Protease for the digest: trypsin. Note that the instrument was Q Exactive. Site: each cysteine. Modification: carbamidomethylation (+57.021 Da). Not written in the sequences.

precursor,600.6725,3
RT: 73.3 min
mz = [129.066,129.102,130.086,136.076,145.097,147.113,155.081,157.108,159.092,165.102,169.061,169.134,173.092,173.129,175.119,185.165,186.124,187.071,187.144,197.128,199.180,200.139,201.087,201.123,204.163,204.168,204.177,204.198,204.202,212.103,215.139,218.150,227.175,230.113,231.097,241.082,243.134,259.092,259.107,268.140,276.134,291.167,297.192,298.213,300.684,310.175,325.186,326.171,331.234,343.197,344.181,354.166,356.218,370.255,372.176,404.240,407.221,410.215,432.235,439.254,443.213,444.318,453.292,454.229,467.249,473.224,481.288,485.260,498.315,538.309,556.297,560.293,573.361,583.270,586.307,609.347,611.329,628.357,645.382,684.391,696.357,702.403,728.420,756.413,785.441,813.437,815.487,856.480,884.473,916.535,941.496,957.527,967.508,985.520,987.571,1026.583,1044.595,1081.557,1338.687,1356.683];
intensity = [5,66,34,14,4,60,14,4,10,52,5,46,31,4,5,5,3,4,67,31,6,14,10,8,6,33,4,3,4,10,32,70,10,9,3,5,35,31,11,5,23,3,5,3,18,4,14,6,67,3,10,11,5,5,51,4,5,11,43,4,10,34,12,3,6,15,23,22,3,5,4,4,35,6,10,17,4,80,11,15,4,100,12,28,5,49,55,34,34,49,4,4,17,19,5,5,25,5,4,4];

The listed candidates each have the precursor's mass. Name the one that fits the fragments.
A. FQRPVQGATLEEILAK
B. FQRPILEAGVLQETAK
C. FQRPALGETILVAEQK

A fits best.

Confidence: confident
Peak identities: 702.403 (y6); 628.357 (b5); 218.150 (y2); 187.144 (int(TL-CO)); 331.234 (y3); 129.102 (y1-H2O); 147.113 (y1); 815.487 (y7); 372.176 (int(LEE)); 813.437 (b7); 916.535 (y8); 169.134 (int(PV-CO)); 432.235 (b3); 243.134 (int(LE)); 573.361 (y5); 884.473 (b8); 444.318 (y4); 130.086 (y1-NH3); 856.480 (a8); 215.139 (int(TL)); 259.092 (int(EE)); 197.128 (int(PV)); 173.092 (int(AT)); 756.413 (b6); 1044.595 (y10); 481.288 (int(QRPV)); 276.134 (b2); 485.260 (int(LEEI)); 985.520 (b9); 967.508 (b9-H2O); 473.224 (int(TLEE)); 684.391 (y6-H2O); 200.139 (y2-H2O); 155.081 (int(AT-H2O)); 325.186 (int(PVQ)); 728.420 (a6); 354.166 (int(LEE-H2O)); 259.107 (b2-NH3); 212.103 (int(GAT-H2O)); 227.175 (int(IL)); 344.181 (int(TLE)); 230.113 (int(GAT)); 201.123 (y2-NH3); 199.180 (int(IL-CO)); 326.171 (int(TLE-H2O)); 785.441 (a7); 987.571 (y9); 241.082 (int(EE-H2O)); 129.066 (int(GA)); 407.221 (b7++); 356.218 (int(EIL)); 1026.583 (y10-H2O); 611.329 (b5-NH3); 957.527 (a9); 1356.683 (b12); 404.240 (a3); 145.097 (int(AT-CO)); 1338.687 (b12-H2O); 231.097 (int(EE-CO)); 343.197 (int(GATL)); 298.213 (int(ILA))